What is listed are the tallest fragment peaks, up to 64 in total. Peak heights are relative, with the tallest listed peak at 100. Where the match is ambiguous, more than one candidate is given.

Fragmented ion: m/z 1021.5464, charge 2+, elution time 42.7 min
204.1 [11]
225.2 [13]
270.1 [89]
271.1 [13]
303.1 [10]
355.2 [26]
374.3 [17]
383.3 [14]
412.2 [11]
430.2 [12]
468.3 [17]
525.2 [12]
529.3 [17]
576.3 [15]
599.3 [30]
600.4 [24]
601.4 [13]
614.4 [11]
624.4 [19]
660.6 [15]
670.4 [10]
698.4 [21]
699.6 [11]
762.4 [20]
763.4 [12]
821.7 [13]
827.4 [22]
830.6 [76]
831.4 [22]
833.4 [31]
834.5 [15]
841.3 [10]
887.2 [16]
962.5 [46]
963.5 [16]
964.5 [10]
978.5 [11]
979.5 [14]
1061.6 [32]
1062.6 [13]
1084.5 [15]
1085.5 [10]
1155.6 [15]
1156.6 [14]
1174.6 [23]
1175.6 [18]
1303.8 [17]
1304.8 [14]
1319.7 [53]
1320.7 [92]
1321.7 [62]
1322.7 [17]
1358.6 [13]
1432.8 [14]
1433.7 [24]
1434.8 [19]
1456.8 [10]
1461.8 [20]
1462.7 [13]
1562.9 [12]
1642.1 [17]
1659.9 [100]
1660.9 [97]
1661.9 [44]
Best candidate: VGIIPTGTELVEAGEAMAVGK, probability 99%
Elemental formula: C89H152N22O30S | Calculated monoisotopic mass: 2041.0765 Da | Matched intensity: 53% | Backbone bonds with an ion: 14 of 20 | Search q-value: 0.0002 | Order not shown by the fragments: V1-I3, G7-T8, G14-E15, A16-M17, G20-K21
Peaks accounted for:
y2	204.1
b3	270.1
y3	303.1
a4	355.2
y4	374.3
b4	383.3
y6	576.3
y8	762.4
y8 isotope	763.4
y17++	830.6
y9	833.4
y9 isotope	834.5
y18++	887.2
y10	962.5
y10 isotope	963.5
y11	1061.6
y11 isotope	1062.6
y12	1174.6
y12 isotope	1175.6
y13	1303.8
y13 isotope	1304.8
b14-H2O	1319.7
y15	1461.8
y15 isotope	1462.7
y16	1562.9
y17	1659.9
y17 isotope	1660.9

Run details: Pooled cell aggregates bead-beaten, 30 kDa filter washed, FASP with DTT/iodoacetamide and trypsin; nanoLC C18 30 min gradient, Orbitrap Fusion Lumos positive ESI data-dependent acquisition, label-free. Recorded for this sample: organism: enrichment culture (Acetobacterium wieringae and Comamonas sp.); material: cells; medium: H2/bicarbonate minimal medium; treatment: no isoprene; time: 10 days. The protein sample was treated with trypsin for digestion. Fragmentation: HCD; instrument: Orbitrap Fusion Lumos. Low-resolution MS/MS; allow 0.5 m/z on fragment masses.